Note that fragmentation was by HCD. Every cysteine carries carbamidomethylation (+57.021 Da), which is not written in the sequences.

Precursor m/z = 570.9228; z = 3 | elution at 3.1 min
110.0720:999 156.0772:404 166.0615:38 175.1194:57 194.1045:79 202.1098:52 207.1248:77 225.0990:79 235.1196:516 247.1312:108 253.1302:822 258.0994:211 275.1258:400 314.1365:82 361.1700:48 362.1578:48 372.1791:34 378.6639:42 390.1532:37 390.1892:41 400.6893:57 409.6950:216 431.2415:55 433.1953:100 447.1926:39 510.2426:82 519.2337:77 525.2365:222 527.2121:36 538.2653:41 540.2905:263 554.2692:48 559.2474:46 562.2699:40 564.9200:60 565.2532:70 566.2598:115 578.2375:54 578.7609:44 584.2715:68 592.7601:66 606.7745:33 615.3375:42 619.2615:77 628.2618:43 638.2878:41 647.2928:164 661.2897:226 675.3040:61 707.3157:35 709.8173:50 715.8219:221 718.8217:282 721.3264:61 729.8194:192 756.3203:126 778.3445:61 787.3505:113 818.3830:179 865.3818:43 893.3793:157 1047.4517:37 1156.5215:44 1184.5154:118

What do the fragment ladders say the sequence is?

Precursor record: m/z 570.9228 | charge 3+ | neutral mass 1709.747 Da.

y series, read from the C-terminus, starting from water plus a proton (19.018):
y1 156.0772: +137.0594 = H
y2 253.1302: +97.0530 = P
y3 390.1892: +137.0590 = H
y5 584.2715: +194.0823 = a gap that fits G + H (order open)
y6 721.3264: +137.0549 = H
y7 818.3830: +97.0566 = P
The gap from the last y ion to the whole peptide (MH+) is 892.37, which corresponds to a gap, not read here

The b-ion series, read from the N-terminus, with a start of 1.007 (one proton):
b2 275.1258: +274.1185 = maybe H + H
b3 362.1578: +87.0320 = S
b5 628.2618: +266.1040 = a gap that fits E + H (order open)
b6 756.3203: +128.0585 = Q
b7 893.3793: +137.0590 = H
b? 1184.5154: +291.1361 = a gap that fits Q + Y (order open)

b 1184.5154 plus y 584.2715 differs from the neutral mass plus two protons by 57.03 = G
b 1184.5154 plus y 390.1892 differs from the neutral mass plus two protons by 137.06 = H

The steps fix (274.1185 Da)S(266.1040 Da)QHPHGHHPH, where a mass stands for residues that they leave open.

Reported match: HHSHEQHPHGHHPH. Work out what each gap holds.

274.1185 Da is HH, whose residues add up to 274.118.
266.1040 Da is HE, whose residues add up to 266.102.
The peptide's calculated mass is 1709.742 Da.

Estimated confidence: 99%
Annotation:
* 156.0772 = y1
* 253.1302 = y2
* 390.1892 = y3
* 584.2715 = y5
* 721.3264 = y6
* 361.1700 = y6²⁺
* 818.3830 = y7
* 409.6950 = y7²⁺
* 606.7745 = y10²⁺
* 675.3040 = y11²⁺
* 718.8217 = y12²⁺
* 787.3505 = y13²⁺
* 525.2365 = y13³⁺
* 275.1258 = b2
* 362.1578 = b3
* 628.2618 = b5
* 756.3203 = b6
* 378.6639 = b6²⁺
* 893.3793 = b7
* 447.1926 = b7²⁺
* 1184.5154 = b10
* 592.7601 = b10²⁺
* 661.2897 = b11²⁺
* 729.8194 = b12²⁺
* 778.3445 = b13²⁺
* 235.1196 = y2-H2O
* 372.1791 = y3-H2O
* 709.8173 = y12-H2O²⁺
* 247.1312 = a2
* 865.3818 = a7
* 1156.5215 = a10
* 564.9200 = precursor-H2O³⁺
* 565.2532 = precursor-NH3³⁺
* 225.0990 = internal-HS
* 566.2598 = internal-PHGHH
* 110.0720 = Imm-H